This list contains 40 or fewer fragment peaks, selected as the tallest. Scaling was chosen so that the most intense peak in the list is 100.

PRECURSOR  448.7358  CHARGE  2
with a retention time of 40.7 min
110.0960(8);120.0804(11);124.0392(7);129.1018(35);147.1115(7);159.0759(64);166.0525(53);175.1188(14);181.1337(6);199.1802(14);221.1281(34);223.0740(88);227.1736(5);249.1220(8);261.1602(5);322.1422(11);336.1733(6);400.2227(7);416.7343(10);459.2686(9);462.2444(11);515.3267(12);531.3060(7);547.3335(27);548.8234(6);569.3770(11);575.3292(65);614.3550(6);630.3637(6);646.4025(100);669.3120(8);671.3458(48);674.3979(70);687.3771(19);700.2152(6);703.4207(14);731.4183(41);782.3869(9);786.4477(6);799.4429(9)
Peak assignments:
y(1)	166.05
y(2)	223.07
y(3)	322.14
b(4)	462.24
b(5)	575.33
b(6)	674.40
b(7)	731.42
y(2)-CH4SO	159.08
a(5)	547.33
a(6)	646.40
a(7)	703.42
prec-CH4SO++	416.73
F immonium	120.08
Best match: RGFTLVGM(+15.99)
Conf.: 98%
Cleavages seen: 4 of 7; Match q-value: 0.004; Source protein: Nucleoside diphosphate kinase, mitochondrial (NME4, O00746); Protein positions: 64-71; Species: Homo sapiens; Specificity: one end was not made by the enzyme

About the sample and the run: The sample under study is from Homo sapiens. Experimental condition: strain: HEK293T; material: cells; treatment: bait: NME4. The protease here was trypsin. Instrument = Q Exactive HF; fragmentation = HCD.